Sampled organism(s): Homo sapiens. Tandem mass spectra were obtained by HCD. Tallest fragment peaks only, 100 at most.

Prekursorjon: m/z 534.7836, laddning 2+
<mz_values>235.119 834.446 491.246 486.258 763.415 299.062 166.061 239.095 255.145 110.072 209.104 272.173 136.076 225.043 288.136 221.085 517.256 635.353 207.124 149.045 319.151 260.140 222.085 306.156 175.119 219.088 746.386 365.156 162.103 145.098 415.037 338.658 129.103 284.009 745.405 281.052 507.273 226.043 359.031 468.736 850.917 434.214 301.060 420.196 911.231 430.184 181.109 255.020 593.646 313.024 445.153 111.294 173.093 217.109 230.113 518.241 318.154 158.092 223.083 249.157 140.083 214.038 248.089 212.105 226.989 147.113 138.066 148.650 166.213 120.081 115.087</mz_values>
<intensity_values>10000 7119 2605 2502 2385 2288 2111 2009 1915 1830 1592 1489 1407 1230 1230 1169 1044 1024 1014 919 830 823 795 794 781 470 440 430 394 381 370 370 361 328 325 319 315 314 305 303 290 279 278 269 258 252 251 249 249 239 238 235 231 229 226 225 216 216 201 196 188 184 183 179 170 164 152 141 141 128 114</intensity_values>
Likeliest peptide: PHAQTYVPR
Certainty: almost certain
Modified residues: none
Molecular formula: C48H73N15O13
Monoisotopic mass: 1067.5512 Da
Precursor mass error: +1.3 ppm
Cleavages seen: 6 of 8
Taxon: Homo sapiens
Precursor neutral mass: 1067.553 Da
Residues whose order the peaks leave open: T5-V7
Peak assignments: 175.119 (y_1); 272.173 (y_2); 635.353 (y_5); 763.415 (y_6); 834.446 (y_7); 486.258 (y_8(2+)); 235.119 (b_2); 306.156 (b_3); 434.214 (b_4); 158.092 (y_1-NH3); 255.145 (y_2-NH3); 745.405 (y_6-H2O); 746.386 (y_6-NH3); 217.109 (b_2-H2O); 517.256 (b_5-H2O); 518.241 (b_5-NH3); 207.124 (a_2); 181.109 (internal HA-CO); 209.104 (internal HA); 212.105 (internal QT-H2O); 230.113 (internal QT); 110.072 (Imm-H); 136.076 (Imm-Y)